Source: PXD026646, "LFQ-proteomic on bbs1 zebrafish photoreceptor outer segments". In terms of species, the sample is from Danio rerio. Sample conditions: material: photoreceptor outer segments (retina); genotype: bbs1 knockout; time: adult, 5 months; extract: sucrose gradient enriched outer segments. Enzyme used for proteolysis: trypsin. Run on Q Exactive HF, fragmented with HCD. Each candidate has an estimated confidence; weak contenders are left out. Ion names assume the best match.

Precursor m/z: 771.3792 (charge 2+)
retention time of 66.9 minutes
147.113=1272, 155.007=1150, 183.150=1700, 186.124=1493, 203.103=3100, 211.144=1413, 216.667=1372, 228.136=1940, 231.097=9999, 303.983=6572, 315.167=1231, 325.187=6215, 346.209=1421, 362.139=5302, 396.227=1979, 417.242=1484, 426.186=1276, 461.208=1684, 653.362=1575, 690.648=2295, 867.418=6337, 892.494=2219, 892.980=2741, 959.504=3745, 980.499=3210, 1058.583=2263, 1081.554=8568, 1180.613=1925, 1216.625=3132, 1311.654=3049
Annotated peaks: 147.113 [y1], 346.209 [y3], 417.242 [y4], 867.418 [y8], 980.499 [y9], 1081.554 [y10], 1180.613 [y11], 1311.654 [y12], 231.097 [b2], 362.139 [b3], 461.208 [b4], 203.103 [a2]
What it could be:
- TEMVTISDTFAAQK 0.99
Formula: C66H108N16O24S
Intensity explained: 52%
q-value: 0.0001